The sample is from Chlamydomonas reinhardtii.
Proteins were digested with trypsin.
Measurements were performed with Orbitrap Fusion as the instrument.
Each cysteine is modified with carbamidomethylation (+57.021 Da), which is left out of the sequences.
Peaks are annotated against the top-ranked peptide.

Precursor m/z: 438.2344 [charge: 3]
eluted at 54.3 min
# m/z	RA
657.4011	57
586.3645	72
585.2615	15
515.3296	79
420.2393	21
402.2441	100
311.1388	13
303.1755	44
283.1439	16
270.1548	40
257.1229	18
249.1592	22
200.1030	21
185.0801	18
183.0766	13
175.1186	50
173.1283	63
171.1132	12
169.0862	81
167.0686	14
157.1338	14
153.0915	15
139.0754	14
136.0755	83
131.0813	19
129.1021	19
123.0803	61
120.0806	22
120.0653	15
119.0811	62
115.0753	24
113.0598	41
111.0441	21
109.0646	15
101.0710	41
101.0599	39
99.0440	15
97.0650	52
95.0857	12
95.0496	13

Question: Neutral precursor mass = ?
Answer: Taking the proton mass 1.00728 off the m/z and then multiplying by 3 gives 1311.681 Da.

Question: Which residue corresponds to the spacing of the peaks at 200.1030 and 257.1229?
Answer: Observed 57.0199, residue mass 57.0215, matched to glycine (G).

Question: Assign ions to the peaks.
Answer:
175.12	y1 +R
303.18	y2 +Q
402.24	y3 +V
515.33	y4 +I
586.36	y5 +A
657.40	y6 +A
200.10	b2 +AQ
257.12	b3 +G
585.26	b6 +AQE
420.24	y8-H2O 2+
183.08	b2-NH3
311.14	b4-NH3
101.07	imm(Q)

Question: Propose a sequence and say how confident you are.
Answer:
* AQGAQEAAAIVQR, very likely

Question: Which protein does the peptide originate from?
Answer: Uncharacterized protein (CHLRE_07g331750v5, A8IGZ3), residues 2 to 14.

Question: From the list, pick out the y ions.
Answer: y1, y2, y3, y4, y5 and y6.